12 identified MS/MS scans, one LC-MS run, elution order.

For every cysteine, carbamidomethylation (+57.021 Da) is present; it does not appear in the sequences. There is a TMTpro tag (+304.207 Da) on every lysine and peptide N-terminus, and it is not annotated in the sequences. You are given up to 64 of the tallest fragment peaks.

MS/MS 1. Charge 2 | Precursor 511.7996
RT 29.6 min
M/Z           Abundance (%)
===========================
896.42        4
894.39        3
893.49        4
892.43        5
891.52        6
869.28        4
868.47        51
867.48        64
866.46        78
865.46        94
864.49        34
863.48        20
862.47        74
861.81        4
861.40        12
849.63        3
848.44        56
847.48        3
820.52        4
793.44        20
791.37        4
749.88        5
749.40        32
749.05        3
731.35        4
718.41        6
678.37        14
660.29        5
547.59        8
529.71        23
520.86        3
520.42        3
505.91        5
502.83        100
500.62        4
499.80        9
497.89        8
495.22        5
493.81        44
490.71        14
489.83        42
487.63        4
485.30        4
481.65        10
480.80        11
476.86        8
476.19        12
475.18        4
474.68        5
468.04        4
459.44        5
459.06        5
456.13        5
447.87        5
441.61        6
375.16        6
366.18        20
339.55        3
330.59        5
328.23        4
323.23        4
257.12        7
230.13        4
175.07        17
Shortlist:
1. GGTGTAVR (prob. 95%)
Theoretical neutral mass: 1021.5841 Da
Intensity explained: 24%
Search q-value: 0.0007
Protein: Probable cytosol aminopeptidase (pepA, A0A291Q6F0)
Explained peaks: y1+ 175.07, b5+ 678.37, b6+ 749.40, b7+ 848.44, y2-NH3+ 257.12, y3-NH3+ 328.23, y5-H2O+ 485.30, b5-H2O+ 660.29, b6-H2O+ 731.35, p-H2O++ 502.83, b7+ 13C 849.63

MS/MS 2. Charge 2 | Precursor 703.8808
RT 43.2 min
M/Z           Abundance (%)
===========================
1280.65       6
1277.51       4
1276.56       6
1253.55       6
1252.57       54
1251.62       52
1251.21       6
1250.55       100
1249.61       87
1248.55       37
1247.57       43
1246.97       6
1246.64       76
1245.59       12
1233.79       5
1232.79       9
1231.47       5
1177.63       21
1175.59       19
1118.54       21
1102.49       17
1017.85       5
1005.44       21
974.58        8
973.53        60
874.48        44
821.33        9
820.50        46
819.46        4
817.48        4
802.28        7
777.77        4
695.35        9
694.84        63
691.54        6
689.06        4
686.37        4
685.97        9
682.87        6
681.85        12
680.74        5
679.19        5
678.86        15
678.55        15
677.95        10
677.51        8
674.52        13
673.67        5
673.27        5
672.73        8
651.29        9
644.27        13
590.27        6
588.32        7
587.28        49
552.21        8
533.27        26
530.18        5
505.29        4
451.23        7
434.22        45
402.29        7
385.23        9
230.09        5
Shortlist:
1. EVGTEGQLGGR (prob. 99%)
Theoretical neutral mass: 1405.7486 Da
Intensity explained: 38%
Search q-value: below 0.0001
Protein: Circadian input-output histidine kinase CikA (KY5_2675, A0A291Q895)
Explained peaks: y4+ 402.29, y5+ 530.18, y6+ 587.28, y8+ 817.48, y9+ 874.48, y10+ 973.53, b1+ 434.22, b2+ 533.27, b3+ 590.27, b5+ 820.50, b7+ 1005.44, b8+ 1118.54, b9+ 1175.59, y4-NH3+ 385.23, b4-H2O+ 673.27, a2+ 505.29, p-H2O++ 694.84, y6+ 13C 588.32, b5+ 13C 821.33, y10+ 13C 974.58

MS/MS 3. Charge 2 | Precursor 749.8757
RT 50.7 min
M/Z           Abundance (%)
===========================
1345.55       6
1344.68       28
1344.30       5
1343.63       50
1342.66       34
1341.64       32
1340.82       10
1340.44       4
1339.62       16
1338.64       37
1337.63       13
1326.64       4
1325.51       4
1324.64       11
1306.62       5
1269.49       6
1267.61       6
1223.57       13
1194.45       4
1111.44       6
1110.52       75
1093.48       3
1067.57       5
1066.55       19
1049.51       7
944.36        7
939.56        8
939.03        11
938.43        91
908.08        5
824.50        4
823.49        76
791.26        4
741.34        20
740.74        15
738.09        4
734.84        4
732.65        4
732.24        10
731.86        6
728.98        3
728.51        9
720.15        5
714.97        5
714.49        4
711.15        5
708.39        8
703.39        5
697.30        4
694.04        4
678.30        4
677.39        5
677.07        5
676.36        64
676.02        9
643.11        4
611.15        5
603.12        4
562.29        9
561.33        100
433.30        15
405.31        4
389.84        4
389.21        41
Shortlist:
1. QQFDDGDITR (prob. 99%)
Theoretical neutral mass: 1497.7384 Da
Intensity explained: 57%
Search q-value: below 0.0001
Protein: Secreted protein (KY5_1819c, A0A291Q5S1)
Explained peaks: y3+ 389.21, y6+ 676.36, y8+ 938.43, y9+ 1066.55, b1+ 433.30, b3+ 708.39, b4+ 823.49, b7+ 1110.52, b8+ 1223.57, b9+ 1324.64, y9-NH3+ 1049.51, b7-NH3+ 1093.48, b9-H2O+ 1306.62, a1+ 405.31, y5+ or b2+ 561.33, p-H2O++ 740.74, b4+ 13C 824.50, y9+ 13C 1067.57, b7+ 13C 1111.44, b9+ 13C 1325.51

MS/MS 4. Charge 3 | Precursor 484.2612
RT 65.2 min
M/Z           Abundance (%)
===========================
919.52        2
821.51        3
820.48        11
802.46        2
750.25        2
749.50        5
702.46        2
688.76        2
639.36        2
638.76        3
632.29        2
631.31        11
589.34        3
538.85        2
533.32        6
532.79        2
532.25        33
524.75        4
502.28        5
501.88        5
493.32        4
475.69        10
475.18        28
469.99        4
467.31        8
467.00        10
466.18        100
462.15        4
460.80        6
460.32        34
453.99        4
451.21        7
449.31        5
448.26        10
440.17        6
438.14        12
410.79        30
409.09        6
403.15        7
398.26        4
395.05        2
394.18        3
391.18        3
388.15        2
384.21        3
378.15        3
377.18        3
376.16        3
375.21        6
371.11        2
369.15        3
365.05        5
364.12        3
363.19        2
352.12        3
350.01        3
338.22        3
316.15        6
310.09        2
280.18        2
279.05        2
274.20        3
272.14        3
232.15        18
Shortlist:
1. SLDEAVEEVR (prob. 90%)
Theoretical neutral mass: 1449.7636 Da
Intensity explained: 30%
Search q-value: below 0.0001
Protein: Putative transmembrane protein (KY5_6390c, A0A291QIM0)
Explained peaks: y2+ 274.20, y3+ 403.15, y4+ 532.25, y5+ 631.31, y5++ 316.15, y6+ 702.46, b4+ 749.50, b5+ 820.48, b5++ 410.79, b6+ 919.52, b6++ 460.32, y5+ 13C 632.29, b5+ 13C 821.51

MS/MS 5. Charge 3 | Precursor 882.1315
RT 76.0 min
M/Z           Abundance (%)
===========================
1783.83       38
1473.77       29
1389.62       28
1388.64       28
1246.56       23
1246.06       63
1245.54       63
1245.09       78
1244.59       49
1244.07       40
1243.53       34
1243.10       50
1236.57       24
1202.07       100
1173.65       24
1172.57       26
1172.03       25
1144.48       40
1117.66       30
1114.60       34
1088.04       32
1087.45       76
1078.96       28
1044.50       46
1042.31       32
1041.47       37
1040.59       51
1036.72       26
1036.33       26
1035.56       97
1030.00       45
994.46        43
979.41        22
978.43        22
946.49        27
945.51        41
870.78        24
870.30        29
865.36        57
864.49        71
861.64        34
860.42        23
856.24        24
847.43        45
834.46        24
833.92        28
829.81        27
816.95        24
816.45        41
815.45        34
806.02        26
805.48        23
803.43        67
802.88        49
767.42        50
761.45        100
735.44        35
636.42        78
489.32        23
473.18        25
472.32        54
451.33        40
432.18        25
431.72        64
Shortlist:
1. LAPDDEVLVTDHGYGTVVAAAAR (prob. 99%)
Theoretical neutral mass: 2643.3829 Da
Intensity explained: 23%
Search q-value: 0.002
Protein: Isopenicillin N-epimerase (KY5_0714, A0A291Q2A3)
Explained peaks: y9+ 815.45, y10+ 978.43, y11+ 1035.56, y12+ 1172.57, y14+ 1388.64, y20++ 1030.00, y21++ 1078.96, b2+ 489.32, b5+ 816.45, b6+ 945.51, b12++ 805.48, b13++ 833.92, b16++ 994.46, b7+ or b17++ 1044.50, b6+ 13C 946.49, y12+ 13C 1173.65, y14+ 13C 1389.62

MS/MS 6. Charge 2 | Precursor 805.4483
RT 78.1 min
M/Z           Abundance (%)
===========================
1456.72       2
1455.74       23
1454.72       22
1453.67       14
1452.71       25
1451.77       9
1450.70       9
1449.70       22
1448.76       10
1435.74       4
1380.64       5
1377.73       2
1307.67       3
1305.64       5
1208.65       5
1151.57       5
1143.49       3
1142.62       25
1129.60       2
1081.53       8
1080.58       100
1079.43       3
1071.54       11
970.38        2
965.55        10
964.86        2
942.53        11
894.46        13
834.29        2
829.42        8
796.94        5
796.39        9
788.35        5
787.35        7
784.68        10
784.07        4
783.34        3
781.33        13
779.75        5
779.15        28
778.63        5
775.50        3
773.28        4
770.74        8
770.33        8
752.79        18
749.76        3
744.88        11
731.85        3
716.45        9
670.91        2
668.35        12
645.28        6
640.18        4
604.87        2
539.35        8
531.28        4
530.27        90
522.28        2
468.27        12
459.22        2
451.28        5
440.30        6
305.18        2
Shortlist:
1. YAELLADAGVQR (prob. 99%)
Theoretical neutral mass: 1608.8796 Da
Intensity explained: 55%
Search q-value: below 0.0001
Protein: Ribosomal RNA small subunit methyltransferase G (rsmG, A0A291QC41)
Explained peaks: y4+ 459.22, y5+ 530.27, y6+ 645.28, y7+ 716.45, y8+ 829.42, y9+ 942.53, y10+ 1071.54, y11+ 1142.62, b1+ 468.27, b2+ 539.35, b3+ 668.35, b4+ 781.33, b5+ 894.46, b6+ 965.55, b7+ 1080.58, b8+ 1151.57, b9+ 1208.65, b10+ 1307.67, b11+ 1435.74, b2-NH3+ 522.28, a1+ 440.30, p-H2O++ 796.39, y5+ 13C 531.28, b7+ 13C 1081.53, y11+ 13C 1143.49

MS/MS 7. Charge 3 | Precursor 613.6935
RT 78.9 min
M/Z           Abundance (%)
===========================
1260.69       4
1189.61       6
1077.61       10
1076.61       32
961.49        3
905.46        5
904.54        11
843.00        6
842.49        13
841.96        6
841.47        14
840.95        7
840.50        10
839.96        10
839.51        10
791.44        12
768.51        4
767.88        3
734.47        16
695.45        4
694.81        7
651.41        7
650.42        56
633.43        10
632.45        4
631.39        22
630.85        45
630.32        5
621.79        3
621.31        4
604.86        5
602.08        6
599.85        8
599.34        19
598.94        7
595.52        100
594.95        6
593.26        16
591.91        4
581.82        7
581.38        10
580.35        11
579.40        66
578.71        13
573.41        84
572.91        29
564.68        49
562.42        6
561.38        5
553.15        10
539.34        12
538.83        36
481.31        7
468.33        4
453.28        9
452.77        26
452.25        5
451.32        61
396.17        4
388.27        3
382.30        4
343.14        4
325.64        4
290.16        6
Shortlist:
1. VGCIGLGDIAQK (prob. 99%)
Theoretical neutral mass: 1838.0581 Da
Intensity explained: 59%
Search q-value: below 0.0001
Explained peaks: y1+ 451.32, y2+ 579.40, y2++ 290.16, y3+ 650.42, y4++ 382.30, y6++ 468.33, y8++ 553.15, b3+ 621.31, b4+ 734.47, b5+ 791.44, b6+ 904.54, b6++ 452.77, b7+ 961.49, b7++ 481.31, b8+ 1076.61, b8++ 538.83, b9+ 1189.61, b9++ 595.52, b10+ 1260.69, b10++ 630.85, b11++ 694.81, y2-H2O+ 561.38, y2-NH3+ 562.42, y3-NH3+ 633.43, a3+ 593.26, y1+ 13C 452.25, y2+ 13C 580.35, y3+ 13C 651.41, b6+ 13C 905.46, b8+ 13C 1077.61

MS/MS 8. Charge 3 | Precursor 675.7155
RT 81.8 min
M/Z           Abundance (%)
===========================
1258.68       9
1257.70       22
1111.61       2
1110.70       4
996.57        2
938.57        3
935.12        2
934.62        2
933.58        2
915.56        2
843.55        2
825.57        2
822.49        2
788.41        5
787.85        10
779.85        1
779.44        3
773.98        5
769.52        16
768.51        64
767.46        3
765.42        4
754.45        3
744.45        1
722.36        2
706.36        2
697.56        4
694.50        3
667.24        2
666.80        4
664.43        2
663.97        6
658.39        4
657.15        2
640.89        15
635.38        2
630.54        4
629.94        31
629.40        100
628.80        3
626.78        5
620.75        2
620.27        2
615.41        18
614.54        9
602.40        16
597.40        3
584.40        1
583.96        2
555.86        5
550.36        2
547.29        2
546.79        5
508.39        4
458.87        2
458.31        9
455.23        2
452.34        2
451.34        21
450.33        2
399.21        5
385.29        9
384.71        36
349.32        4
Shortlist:
1. ILYAGSSNFPGYK (prob. 99%)
Theoretical neutral mass: 2024.1228 Da
Intensity explained: 64%
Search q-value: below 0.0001
Protein: L-fuco-beta-pyranose dehydrogenase (KY5_3612, A0A291QA16)
Explained peaks: y1+ 451.34, y2+ 614.54, y4+ 768.51, y4++ 384.71, y5++ 458.31, y8++ 602.40, b3+ 694.50, b4+ 765.42, b5+ 822.49, b7+ 996.57, b8+ 1110.70, b8++ 555.86, b9+ 1257.70, b9++ 629.40, b12++ 787.85, y2-NH3+ 597.40, y1+ 13C 452.34, y4+ 13C 769.52, b8+ 13C 1111.61, b9+ 13C 1258.68

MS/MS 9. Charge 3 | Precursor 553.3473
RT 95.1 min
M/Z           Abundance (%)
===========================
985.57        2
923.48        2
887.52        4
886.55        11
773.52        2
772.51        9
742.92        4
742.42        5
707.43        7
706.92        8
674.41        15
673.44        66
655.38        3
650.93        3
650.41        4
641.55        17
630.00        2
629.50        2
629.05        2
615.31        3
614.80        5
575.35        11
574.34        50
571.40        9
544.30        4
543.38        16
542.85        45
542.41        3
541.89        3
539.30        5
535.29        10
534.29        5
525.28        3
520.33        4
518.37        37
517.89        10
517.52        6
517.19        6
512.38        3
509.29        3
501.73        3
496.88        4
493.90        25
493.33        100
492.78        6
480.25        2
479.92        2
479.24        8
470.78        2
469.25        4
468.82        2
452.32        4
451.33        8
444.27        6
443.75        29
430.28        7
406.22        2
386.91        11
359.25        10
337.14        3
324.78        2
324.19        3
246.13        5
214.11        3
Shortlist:
1. VLGVVNVVGSAIAR (prob. 99%)
Theoretical neutral mass: 1657.0211 Da
Intensity explained: 61%
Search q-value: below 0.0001
Protein: Glutamine--fructose-6-phosphate aminotransferase [isomerizing] (glmS, A0ABY3WT62)
Explained peaks: y2+ 246.13, y3+ 359.25, y4+ 430.28, y6+ 574.34, y8++ 386.91, y9++ 443.75, b2+ 517.52, b11++ 650.41, b12++ 706.92, b13++ 742.42, b11-H2O++ 641.55, y10++ or b7++ 493.33, y11++ or b8++ 542.85, y12++ or b9++ 571.40, y7+ or b4+ 673.44, y8+ or b5+ 772.51, y9+ or b6+ 886.55, y6+ 13C 575.35

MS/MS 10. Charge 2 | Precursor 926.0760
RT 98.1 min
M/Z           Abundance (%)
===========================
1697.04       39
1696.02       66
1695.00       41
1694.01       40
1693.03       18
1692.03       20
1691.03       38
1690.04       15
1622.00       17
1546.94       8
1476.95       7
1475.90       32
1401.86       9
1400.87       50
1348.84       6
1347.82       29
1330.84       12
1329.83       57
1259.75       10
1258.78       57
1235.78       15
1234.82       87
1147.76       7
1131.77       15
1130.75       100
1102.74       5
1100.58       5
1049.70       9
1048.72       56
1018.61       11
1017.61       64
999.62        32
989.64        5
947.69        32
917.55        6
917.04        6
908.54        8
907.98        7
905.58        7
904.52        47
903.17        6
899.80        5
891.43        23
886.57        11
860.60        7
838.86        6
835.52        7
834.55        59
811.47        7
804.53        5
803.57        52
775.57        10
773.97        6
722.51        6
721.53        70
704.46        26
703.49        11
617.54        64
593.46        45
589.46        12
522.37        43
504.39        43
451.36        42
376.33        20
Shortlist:
1. AQIWTLIQAAK (prob. 90%)
Theoretical neutral mass: 1850.1275 Da
Intensity explained: 76%
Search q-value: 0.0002
Protein: CobN component of cobalt chelatase involved in B12 biosynthesis (KY5_6081c, A0A291QHA5)
Explained peaks: y1+ 451.36, y2+ 522.37, y3+ 593.46, y4+ 721.53, y5+ 834.55, y6+ 947.69, y7+ 1048.72, y8+ 1234.82, y9+ 1347.82, y10+ 1475.90, b1+ 376.33, b2+ 504.39, b3+ 617.54, b4+ 803.57, b5+ 904.52, b6+ 1017.61, b7+ 1130.75, b8+ 1258.78, b9+ 1329.83, b10+ 1400.87, y4-H2O+ 703.49, y4-NH3+ 704.46, b5-H2O+ 886.57, b6-H2O+ 999.62, a3+ 589.46, a4+ 775.57, a6+ 989.64, a7+ 1102.74, p-H2O++ 917.04, y4+ 13C 722.51, b4+ 13C 804.53, y5+ 13C 835.52, b5+ 13C 905.58, b6+ 13C 1018.61, y7+ 13C 1049.70, b7+ 13C 1131.77, y8+ 13C 1235.78, b8+ 13C 1259.75, y9+ 13C 1348.84, b10+ 13C 1401.86, y10+ 13C 1476.95

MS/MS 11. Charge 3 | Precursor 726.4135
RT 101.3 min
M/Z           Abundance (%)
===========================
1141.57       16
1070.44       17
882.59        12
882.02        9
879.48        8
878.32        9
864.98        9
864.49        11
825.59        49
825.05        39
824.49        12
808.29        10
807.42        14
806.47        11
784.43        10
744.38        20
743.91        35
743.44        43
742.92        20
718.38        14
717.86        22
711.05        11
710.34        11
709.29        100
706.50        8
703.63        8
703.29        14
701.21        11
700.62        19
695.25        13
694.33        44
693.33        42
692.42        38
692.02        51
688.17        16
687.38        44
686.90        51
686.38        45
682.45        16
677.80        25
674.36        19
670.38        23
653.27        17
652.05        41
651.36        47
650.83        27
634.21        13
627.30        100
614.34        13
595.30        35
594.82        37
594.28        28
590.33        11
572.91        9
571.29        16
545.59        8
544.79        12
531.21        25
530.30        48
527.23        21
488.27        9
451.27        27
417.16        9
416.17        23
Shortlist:
1. LAAAASADLVLALYNPGSR (prob. 90%)
Theoretical neutral mass: 2176.2177 Da
Intensity explained: 21%
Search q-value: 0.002
Protein: Cobalt-precorrin-2 C20-methyltransferase / Cobalt-precorrin-3b C17-methyltransferase (KY5_6084, A0A291QHM2)
Explained peaks: y4+ 416.17, y5+ 530.30, y6+ 693.33, y7+ 806.47, b9++ 544.79, b10++ 594.82, b11++ 651.36, b12++ 686.90, b13++ 743.44, b14++ 824.49, y4+ 13C 417.16

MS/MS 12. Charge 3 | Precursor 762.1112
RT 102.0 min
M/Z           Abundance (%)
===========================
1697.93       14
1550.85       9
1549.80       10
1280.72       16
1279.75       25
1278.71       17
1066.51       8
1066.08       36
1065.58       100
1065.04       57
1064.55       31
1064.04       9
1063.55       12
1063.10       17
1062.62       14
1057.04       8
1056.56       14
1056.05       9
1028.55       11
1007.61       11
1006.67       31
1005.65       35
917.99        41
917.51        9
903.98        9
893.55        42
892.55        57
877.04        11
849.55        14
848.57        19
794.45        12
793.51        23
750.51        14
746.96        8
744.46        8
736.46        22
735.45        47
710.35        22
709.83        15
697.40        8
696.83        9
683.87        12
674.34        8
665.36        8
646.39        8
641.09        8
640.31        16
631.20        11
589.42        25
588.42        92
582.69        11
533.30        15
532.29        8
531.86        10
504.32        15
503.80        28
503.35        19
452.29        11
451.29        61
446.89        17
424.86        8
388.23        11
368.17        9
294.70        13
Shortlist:
1. LDLFVIGTDSALFHK (prob. 99%)
Theoretical neutral mass: 2283.3124 Da
Intensity explained: 59%
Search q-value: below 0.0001
Protein: Putative sialidase (KY5_7050c, A0A291QKH3)
Explained peaks: y1+ 451.29, y2+ 588.42, y2++ 294.70, y3+ 735.45, y4+ 848.57, y4++ 424.86, y6+ 1006.67, y9+ 1279.75, y10++ 696.83, b2+ 533.30, b3+ 646.39, b4+ 793.51, b5+ 892.55, b5++ 446.89, b6+ 1005.65, b7+ 1062.62, b7++ 531.86, b8++ 582.69, b9+ 1278.71, b10++ 683.87, b12+ 1549.80, b14++ 917.99, y6++ or b6++ 503.80, y9++ or b9++ 640.31, y1+ 13C 452.29, y2+ 13C 589.42, y3+ 13C 736.46, b4+ 13C 794.45, b5+ 13C 893.55, y6+ 13C 1007.61, y9+ 13C 1280.72, b12+ 13C 1550.85

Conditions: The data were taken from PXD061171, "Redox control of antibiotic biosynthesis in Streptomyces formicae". The sample analysed here came from Streptomyces formicae. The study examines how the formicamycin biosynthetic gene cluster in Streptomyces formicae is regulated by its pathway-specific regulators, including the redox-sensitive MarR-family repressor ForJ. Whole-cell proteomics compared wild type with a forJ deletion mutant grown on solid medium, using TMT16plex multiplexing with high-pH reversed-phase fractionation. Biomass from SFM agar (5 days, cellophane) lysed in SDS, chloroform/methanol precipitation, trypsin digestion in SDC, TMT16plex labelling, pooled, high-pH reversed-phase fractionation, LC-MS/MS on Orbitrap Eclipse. Recorded for this sample: material: whole-cell biomass; medium: SFM agar; time: 5 days growth. The protease here was trypsin. Instrument: Orbitrap Eclipse, CID. Expect fragment mass errors of up to 0.5 m/z.